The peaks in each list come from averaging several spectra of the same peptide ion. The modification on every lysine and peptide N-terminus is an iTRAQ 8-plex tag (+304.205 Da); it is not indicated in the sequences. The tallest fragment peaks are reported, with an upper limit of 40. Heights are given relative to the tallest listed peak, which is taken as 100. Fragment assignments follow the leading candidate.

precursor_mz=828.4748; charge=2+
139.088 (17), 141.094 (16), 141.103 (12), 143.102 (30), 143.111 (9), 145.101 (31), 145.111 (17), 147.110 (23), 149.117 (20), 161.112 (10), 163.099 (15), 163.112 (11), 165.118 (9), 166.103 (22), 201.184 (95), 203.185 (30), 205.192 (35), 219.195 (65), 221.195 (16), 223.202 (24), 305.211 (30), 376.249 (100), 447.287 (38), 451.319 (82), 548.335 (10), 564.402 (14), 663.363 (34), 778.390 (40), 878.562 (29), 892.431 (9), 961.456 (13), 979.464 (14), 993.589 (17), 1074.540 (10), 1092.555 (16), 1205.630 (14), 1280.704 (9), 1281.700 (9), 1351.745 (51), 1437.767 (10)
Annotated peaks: b1 = 376.249 | y1 = 451.319 | b5 = 778.390 | b2 = 447.287 | b4 = 663.363 | tag ion = 305.211 | y6 = 878.562 | y7 = 993.589 | b9 = 1092.555 | b8 = 979.464 | b10 = 1205.630 | y2 = 564.402 | b8-H2O = 961.456 | b3 = 548.335 | b9-H2O = 1074.540 | b7 = 892.431 | y10 isotope = 1281.700 | y10 = 1280.704
Possible identities:
1) AATDN(+0.98)GGSLIK: 99%
Mods: deamidation on N5
Cleavages seen: 9 of 10
Source protein: ATP synthase gamma chain (atpG, P0ABA6)

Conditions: The sample under study is from Escherichia coli. Acquired with HCD fragmentation.